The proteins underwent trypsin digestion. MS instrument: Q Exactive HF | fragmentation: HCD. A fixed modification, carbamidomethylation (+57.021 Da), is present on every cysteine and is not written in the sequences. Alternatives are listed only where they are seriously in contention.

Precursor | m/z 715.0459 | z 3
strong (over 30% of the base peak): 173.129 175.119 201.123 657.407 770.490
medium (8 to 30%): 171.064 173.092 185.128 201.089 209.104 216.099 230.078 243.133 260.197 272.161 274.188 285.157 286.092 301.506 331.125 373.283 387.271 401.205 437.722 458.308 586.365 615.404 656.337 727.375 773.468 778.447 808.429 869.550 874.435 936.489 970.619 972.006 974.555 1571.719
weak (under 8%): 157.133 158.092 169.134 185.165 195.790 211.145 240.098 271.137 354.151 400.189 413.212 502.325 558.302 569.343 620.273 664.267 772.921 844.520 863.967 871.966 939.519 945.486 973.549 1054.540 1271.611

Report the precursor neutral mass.
That works out to 2142.116 Da: (m/z − 1.00728) × 3.

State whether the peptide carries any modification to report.
No, there is none to report.

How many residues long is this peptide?
20 amino acid residues.

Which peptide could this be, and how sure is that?
SLAEQAGRDLEEASALEILK
Estimated confidence: firm

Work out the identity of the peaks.
m/z 173.129: a2+
m/z 201.123: b2+
m/z 260.197: y2+
m/z 773.468: y7+
m/z 272.161: b3+
m/z 972.006: y18++
m/z 373.283: y3+
m/z 401.205: b4+
m/z 936.489: y17++
m/z 615.404: y5+
m/z 502.325: y4+
m/z 844.520: y8+
m/z 973.549: y9+
m/z 871.966: y16++